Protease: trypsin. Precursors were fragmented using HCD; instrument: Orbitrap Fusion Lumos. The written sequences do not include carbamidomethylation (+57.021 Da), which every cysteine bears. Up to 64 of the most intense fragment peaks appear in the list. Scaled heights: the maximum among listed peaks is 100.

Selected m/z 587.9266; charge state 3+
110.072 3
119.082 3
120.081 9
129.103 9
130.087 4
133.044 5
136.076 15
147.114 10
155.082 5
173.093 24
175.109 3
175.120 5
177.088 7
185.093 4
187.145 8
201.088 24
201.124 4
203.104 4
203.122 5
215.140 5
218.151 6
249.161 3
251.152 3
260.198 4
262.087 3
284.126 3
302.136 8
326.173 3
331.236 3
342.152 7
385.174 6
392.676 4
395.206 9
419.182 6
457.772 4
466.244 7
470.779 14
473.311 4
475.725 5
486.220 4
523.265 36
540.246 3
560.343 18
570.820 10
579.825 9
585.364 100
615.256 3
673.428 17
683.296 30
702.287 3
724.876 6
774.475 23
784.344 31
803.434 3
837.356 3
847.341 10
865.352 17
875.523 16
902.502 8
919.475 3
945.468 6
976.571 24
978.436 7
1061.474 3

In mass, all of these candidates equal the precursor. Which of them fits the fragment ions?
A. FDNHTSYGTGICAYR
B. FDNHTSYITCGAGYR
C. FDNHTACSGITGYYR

FDNHTSYITCGAGYR, listed as B.

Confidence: 0.99
Fragment annotation: 110.072 Imm-H | 120.081 Imm-F | 133.044 Imm-C(cam) | 136.076 Imm-Y | 175.120 y1 | 342.152 y6^2+ | 392.676 y7^2+ | 395.206 y3 | 466.244 y4 | 523.265 y5 | 540.246 b9^2+ | 615.256 b5 | 683.296 y6 | 702.287 b6 | 784.344 y7 | 837.356 a7 | 847.341 b7-H2O | 865.352 b7 | 978.436 b8 | 1061.474 b9-H2O